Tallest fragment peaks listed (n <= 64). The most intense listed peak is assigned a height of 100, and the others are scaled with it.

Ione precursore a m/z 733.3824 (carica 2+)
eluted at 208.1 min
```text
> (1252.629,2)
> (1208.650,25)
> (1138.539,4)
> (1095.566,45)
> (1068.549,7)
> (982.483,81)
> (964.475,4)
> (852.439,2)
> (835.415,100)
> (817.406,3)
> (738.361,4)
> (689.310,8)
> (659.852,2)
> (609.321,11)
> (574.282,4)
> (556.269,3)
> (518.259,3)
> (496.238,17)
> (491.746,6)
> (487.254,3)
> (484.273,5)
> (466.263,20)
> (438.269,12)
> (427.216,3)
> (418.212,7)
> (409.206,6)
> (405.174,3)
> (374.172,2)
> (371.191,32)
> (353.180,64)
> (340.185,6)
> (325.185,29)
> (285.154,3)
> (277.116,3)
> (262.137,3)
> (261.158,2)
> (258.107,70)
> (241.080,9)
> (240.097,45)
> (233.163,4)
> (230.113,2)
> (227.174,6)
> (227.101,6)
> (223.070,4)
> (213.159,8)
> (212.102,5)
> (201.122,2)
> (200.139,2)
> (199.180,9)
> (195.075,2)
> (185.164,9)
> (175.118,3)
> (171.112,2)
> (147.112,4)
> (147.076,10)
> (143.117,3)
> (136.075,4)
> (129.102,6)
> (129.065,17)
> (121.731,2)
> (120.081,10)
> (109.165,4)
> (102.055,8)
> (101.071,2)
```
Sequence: EQIIFPEISFDK (confidence 70%); EQLIFPEISFDK (confidence 25%)
The I/L forms fit the peaks equally well.
Peak annotations under the best match:
101.071 → immonium Q
102.055 → a1
120.081 → immonium F
129.102 → y1-H2O
147.112 → y1
199.180 → II-CO internal
201.122 → IS internal
227.101 → PE internal
227.174 → II internal
230.113 → a2
233.163 → IF-CO internal
240.097 → b2-H2O
241.080 → b2-NH3
258.107 → b2
261.158 → IF internal
262.137 → y2
340.185 → PEI internal
353.180 → b3-H2O
371.191 → b3
409.206 → y3
418.212 → y7++
427.216 → PEIS internal
466.263 → b4-H2O
484.273 → b4
487.254 → IFPE internal
491.746 → y8++
496.238 → y4
574.282 → PEISF internal
609.321 → y5
659.852 → y11-H2O++
689.310 → PEISFD internal
738.361 → y6
817.406 → y7-H2O
835.415 → y7
964.475 → y8-H2O
982.483 → y8
1095.566 → y9
1208.650 → y10

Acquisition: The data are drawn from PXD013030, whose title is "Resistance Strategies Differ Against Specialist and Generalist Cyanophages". Sample conditions: organism: Synechococcus; treatment: cyanophage infection. Proteolysis: trypsin. The measurements used Q Exactive as the mass spectrometer and HCD for fragmentation.